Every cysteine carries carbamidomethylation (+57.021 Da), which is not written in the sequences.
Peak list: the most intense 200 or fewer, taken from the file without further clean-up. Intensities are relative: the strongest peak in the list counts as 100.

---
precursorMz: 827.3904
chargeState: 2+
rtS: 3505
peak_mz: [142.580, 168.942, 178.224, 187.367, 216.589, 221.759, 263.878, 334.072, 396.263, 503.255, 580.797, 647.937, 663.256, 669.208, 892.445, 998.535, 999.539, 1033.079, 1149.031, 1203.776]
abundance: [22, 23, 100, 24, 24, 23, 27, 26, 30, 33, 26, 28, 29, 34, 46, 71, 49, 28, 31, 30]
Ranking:
1. IFDDGDVFEIAEQR, 0.60
2. something unlisted, 0.40
What each peak is: 503.255 y4, 892.445 y7, 663.256 b6

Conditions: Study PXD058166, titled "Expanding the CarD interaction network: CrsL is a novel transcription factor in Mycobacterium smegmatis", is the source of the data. The sample was taken from Mycolicibacterium smegmatis. The sample: material: cells; genotype: wild type (untagged); time: stationary phase (24 h); medium: Middlebrook 7H9 with 0.2% glycerol and 0.05% Tween 80; extract: anti-FLAG immunoprecipitation eluate. The sample was digested using trypsin. Instrument: Orbitrap Fusion Lumos; fragmentation: HCD.